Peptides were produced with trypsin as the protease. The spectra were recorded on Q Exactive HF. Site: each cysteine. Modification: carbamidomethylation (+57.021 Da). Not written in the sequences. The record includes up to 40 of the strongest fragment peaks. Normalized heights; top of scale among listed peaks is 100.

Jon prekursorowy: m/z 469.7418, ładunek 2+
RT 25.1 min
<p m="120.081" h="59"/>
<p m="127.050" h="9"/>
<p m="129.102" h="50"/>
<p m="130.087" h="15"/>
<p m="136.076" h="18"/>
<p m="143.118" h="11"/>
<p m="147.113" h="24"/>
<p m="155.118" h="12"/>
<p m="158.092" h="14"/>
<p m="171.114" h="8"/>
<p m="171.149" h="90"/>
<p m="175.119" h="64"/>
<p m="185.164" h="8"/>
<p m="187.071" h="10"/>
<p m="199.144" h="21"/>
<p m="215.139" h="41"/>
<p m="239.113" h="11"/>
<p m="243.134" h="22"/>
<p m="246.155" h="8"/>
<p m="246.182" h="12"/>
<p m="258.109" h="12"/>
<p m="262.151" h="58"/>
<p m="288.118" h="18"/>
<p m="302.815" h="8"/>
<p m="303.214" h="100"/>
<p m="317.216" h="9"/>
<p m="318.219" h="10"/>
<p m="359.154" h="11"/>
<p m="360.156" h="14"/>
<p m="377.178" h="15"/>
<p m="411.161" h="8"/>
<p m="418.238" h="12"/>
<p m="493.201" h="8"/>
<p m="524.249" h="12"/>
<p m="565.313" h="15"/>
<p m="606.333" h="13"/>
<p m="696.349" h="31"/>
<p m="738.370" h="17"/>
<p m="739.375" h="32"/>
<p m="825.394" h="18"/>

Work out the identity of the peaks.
[(120.081, "Imm-F"), (158.092, "y1-17"), (175.119, "y1"), (215.139, "a2"), (243.134, "b2"), (303.214, "y2"), (418.238, "y3"), (565.313, "y4"), (696.349, "y5"), (825.394, "y6")]

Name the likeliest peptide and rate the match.
LEMFDKR
Confidence: 99%

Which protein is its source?
Asparagine--tRNA ligase (asnS, B4EVB9, Proteus mirabilis), residues 400 to 406.

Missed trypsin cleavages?
1 in total, after K6.

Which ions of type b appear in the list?
b2.